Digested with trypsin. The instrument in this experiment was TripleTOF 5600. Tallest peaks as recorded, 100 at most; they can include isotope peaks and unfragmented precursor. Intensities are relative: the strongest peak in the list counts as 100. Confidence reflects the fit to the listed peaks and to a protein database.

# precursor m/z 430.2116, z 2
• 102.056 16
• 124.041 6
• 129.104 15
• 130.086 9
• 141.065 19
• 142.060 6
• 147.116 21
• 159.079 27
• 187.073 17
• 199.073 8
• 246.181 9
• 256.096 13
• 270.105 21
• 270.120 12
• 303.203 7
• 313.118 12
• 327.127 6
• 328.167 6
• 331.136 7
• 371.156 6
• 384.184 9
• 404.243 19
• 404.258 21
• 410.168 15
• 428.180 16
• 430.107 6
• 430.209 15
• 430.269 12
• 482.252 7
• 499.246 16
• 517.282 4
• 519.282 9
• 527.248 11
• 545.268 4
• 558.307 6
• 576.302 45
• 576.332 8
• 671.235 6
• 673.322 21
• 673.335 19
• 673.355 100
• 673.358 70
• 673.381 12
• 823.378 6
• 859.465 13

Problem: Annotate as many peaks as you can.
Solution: y1 +K (147.116), y2 +V (246.181), y3 +G (303.203), y4 +T (404.258), y5 +D (519.282), y6 +G (576.302), y7 +P (673.355), b2 +GE (187.073), y1-H2O (129.104), y1-NH3 (130.086), a2 (159.079), internal PGDT (371.156), internal PGDTG (428.180), internal PGDTGV (527.248), Imm-E (102.056)

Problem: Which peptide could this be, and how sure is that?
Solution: GEPGDTGVK
How sure: almost certain

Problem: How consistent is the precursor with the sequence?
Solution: +0.4 ppm, based on a calculated m/z of 430.2114.

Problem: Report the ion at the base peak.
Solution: m/z 673.355 is due to y7, that is, the last 7 residues (PGDTGVK), charge 1+.

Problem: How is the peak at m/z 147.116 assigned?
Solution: For m/z 147.116, the assignment is y1: the last residue (K), charge 1+.

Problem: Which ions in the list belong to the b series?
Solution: b2.